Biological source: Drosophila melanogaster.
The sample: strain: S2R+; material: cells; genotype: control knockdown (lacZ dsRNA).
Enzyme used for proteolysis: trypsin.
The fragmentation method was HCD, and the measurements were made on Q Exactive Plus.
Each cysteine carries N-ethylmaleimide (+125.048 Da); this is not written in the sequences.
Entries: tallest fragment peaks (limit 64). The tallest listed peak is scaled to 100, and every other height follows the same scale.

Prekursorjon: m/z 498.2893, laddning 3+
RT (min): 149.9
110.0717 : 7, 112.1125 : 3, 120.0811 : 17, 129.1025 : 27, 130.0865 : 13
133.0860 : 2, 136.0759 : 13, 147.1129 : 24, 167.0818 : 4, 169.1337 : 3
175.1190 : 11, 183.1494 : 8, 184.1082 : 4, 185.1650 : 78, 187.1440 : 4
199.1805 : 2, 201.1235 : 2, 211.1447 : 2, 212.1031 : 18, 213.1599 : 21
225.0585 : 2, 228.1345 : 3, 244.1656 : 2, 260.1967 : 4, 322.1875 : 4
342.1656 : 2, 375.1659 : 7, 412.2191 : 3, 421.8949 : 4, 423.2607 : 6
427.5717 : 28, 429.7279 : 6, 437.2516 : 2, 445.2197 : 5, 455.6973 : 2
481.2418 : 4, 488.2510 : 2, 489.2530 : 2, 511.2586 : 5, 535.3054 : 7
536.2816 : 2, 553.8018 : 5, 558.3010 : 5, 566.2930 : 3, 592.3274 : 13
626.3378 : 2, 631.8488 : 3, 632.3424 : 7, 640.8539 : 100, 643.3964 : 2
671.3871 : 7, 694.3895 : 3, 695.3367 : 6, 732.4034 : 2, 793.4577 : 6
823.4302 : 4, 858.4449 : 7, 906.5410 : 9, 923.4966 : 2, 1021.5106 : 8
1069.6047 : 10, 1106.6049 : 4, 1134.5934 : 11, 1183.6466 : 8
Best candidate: LVPNYLVRDYLK, probability 99%
PTMs: none; Chemical formula: C71H113N17O18; Theoretical neutral mass: 1491.8449 Da; Mass error: +0.7 ppm; Bond coverage: 9 of 11; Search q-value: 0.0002; Neutral mass: 1491.846 Da; Order not fixed by the main ion series: L1-V2, R8-D9
Peak identities: y1-18 129.1025, y1-17 130.0865, immonium Y 136.0759, y1 147.1129, internal PN-28 184.1082, a2 185.1650, internal PN 212.1031, b2 213.1599, y2 260.1967, internal PNY 375.1659, y3 423.2607, y10(3+) 427.5717, internal PNYL 488.2510, y8(2+) 535.3054, y9(2+) 592.3274, y10-18(2+) 631.8488, y10-17(2+) 632.3424, y10(2+) 640.8539, y5 694.3895, y6 793.4577, y7 906.5410, y8 1069.6047, y9 1183.6466